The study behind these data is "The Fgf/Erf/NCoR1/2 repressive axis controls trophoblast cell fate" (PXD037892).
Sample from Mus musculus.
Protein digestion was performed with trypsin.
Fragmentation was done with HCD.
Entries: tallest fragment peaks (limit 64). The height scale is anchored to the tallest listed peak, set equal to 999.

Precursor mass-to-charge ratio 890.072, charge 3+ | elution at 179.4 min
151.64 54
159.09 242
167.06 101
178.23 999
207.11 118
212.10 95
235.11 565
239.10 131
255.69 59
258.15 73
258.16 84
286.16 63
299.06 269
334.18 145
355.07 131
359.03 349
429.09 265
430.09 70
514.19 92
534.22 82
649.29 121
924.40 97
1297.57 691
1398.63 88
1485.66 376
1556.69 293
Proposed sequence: YAVWFGGSMLASTPEFYQVC[Methylthio]HTK (fairly high)
PTMs: methylthio (MMTS) blocking on C20
Bonds covered: 8 of 22
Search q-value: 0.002
Measured neutral mass: 2667.194 Da
Residues the ladder does not order: Y1-A2, W4-L10, P14-F16, Y17-V19, C20-K23
Peak identities: y4 534.22, y7 924.40, y10 1297.57, y10++ 649.29, y11 1398.63, y12 1485.66, y13 1556.69, b2 235.11, b3 334.18, a2 207.11, int(VW-CO) 258.16, int(VW) 286.16, imm. W 159.09